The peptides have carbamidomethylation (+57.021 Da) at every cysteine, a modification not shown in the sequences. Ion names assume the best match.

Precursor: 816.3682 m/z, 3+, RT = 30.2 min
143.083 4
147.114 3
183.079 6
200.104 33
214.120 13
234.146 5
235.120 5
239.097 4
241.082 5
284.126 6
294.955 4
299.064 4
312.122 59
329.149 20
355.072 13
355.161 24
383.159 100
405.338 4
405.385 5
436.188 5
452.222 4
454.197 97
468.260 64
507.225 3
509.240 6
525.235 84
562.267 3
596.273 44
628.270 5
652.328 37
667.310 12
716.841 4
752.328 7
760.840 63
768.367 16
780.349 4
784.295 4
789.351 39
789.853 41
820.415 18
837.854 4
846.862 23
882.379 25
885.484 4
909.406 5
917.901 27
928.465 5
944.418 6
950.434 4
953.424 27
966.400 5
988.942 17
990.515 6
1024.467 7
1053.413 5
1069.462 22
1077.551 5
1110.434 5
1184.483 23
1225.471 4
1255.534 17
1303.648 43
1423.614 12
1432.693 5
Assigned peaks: y1 147.114, y2 234.146, y4 468.260, y7 768.367, y10 1069.462, y11 1184.483, y12 1255.534, y12(2+) 628.270, y14 1423.614, y15(2+) 760.840, y16(2+) 789.351, y17(2+) 846.862, y18(2+) 882.379, y19(2+) 917.901, y20(2+) 953.424, y21(2+) 988.942, b2 200.104, b3 329.149, b12 1024.467, y15-17(2+) 752.328, y16-18(2+) 780.349, y17-18(2+) 837.854, y20-18(2+) 944.418, b2-17 183.079, b3-17 312.122, b4-17 383.159, b5-17 454.197, b6-17 525.235, b7-17 596.273, b8-17 667.310, b11-18 909.406, int. AA 143.083, int. AAA 214.120, int. PH 235.120, int. PAAD 355.161, int. PPAADG 509.240, y16(2+) M+1 789.853
Peptide matches:
1. AQEAAAAAADGPPAADGEDGQDPHSK [75%]
2. QAEAAAAAADGPPAADGEDGQDPHSK [25%]
Two adjacent residues could be the other way round.
Precursor neutral mass: 2446.083 Da

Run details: Material from Homo sapiens was analysed. The sample was digested using trypsin. Fragmented using HCD.